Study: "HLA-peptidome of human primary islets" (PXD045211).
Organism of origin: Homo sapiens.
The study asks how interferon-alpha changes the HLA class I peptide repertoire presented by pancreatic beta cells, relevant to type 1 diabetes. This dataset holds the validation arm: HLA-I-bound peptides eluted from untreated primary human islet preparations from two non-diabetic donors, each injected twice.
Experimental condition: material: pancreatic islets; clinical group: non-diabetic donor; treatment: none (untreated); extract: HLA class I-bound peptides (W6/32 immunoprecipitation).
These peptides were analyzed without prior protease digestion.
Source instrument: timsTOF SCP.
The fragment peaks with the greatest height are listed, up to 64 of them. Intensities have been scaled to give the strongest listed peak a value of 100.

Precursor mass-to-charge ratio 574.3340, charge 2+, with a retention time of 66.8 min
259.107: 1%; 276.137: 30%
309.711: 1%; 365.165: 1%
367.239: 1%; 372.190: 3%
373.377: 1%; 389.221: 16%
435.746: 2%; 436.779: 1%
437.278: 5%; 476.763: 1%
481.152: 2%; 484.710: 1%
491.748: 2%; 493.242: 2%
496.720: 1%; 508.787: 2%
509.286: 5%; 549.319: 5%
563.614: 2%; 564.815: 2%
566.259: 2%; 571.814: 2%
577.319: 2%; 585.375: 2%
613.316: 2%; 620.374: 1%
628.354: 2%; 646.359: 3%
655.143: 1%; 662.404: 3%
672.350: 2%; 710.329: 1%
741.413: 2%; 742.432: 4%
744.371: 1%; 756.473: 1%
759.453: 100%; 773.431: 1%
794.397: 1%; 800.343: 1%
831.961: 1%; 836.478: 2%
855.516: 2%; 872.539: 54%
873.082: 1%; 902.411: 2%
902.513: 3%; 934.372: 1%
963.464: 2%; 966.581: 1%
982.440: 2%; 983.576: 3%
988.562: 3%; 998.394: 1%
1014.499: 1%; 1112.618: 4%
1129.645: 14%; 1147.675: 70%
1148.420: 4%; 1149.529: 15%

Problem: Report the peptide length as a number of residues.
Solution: Residues: 9.

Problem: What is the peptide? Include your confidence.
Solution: FQLPIRFNL
Assignment confidence: secure

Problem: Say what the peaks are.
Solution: 259.107 b2-17, 276.137 b2, 372.190 b3-17, 389.221 b3, 436.779 y7^2+, 508.787 b8^2+, 549.319 y4, 628.354 int. PIRFN, 662.404 y5, 742.432 y6-17, 759.453 y6, 855.516 y7-17, 872.539 y7, 983.576 y8-17, 1147.675 p

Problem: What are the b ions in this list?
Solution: b2, b3 and b8.

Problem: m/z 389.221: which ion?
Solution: What appears at m/z 389.221 is b3, namely the first 3 residues (FQL), charge 1+.